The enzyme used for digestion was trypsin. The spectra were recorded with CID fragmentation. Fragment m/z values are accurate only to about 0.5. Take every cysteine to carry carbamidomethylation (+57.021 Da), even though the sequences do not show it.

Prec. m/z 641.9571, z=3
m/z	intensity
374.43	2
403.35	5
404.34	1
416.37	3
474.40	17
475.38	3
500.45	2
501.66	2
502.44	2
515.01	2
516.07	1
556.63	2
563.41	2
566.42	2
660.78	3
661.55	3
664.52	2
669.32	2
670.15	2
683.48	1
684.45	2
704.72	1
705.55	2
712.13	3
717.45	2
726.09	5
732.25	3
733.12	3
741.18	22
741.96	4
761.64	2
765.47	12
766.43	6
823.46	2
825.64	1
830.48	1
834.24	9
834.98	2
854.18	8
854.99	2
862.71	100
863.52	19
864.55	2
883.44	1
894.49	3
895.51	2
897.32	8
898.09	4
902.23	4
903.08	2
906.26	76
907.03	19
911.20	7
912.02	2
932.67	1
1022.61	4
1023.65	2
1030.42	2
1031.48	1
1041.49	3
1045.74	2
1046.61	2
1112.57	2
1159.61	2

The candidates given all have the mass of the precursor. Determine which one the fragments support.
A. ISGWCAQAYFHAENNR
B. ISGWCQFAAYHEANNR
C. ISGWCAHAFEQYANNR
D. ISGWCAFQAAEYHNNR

C, i.e. ISGWCAHAFEQYANNR. Count the b and y ions that match: 8 for A, 13 for B, 18 for C and 9 for D.

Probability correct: 0.99
Peak identities:
y3 403.35
y4 474.40
y6 765.47
y7 894.49
y8 1041.49
y12++ 741.18
y13++ 834.24
y14++ 862.71
y15++ 906.26
b12++ 726.09
b13++ 761.64
a4 416.37
y15-H2O++ or y15-NH3++ 897.32
y3 13C 404.34
y4 13C 475.38
y6 13C 766.43
y7 13C 895.51